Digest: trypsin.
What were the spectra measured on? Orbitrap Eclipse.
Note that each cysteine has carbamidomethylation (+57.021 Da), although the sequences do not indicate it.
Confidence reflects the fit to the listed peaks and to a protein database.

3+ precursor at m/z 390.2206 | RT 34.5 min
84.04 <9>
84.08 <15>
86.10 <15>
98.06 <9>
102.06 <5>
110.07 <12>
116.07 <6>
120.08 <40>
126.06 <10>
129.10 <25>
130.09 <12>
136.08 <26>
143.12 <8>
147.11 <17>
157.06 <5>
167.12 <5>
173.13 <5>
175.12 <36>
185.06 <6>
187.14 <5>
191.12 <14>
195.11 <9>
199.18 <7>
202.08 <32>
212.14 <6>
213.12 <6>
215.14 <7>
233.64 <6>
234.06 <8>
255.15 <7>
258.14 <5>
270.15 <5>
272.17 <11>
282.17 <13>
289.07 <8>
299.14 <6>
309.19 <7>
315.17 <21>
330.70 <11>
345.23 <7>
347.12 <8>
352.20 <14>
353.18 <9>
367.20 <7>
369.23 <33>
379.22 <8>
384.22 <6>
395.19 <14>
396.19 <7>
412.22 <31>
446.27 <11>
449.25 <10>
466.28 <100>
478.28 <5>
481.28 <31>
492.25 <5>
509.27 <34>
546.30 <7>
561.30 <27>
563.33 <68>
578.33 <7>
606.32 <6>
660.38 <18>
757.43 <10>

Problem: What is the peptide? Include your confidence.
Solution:
* SNLPPPPPPPR (0.99)

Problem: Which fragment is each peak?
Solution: 86.10 (imm. L/I); 167.12 (int(PP-CO)); 175.12 (y1); 185.06 (b2-NH3); 195.11 (int(PP)); 202.08 (b2); 233.64 (y4^2+); 255.15 (y2-NH3); 272.17 (y2); 282.17 (y5^2+); 315.17 (b3); 330.70 (y6^2+); 352.20 (y3-NH3); 369.23 (y3); 379.22 (y7^2+); 384.22 (a4); 395.19 (b4-NH3); 412.22 (b4); 449.25 (y4-NH3); 466.28 (y4); 481.28 (a5); 492.25 (b5-NH3); 509.27 (b5); 546.30 (y5-NH3); 563.33 (y5); 578.33 (a6); 606.32 (b6); 660.38 (y6); 757.43 (y7)

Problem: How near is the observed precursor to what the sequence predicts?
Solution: m/z (calc) = 390.2206; error = -0.1 ppm.

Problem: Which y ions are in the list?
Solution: y1, y2, y3, y4, y5, y6 and y7.

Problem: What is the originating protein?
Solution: Guanine nucleotide-binding protein alpha subunit (KIW84_042485, A0A9D4XCN1, Pisum sativum), residues 289 to 299 (shared; other genes: 1).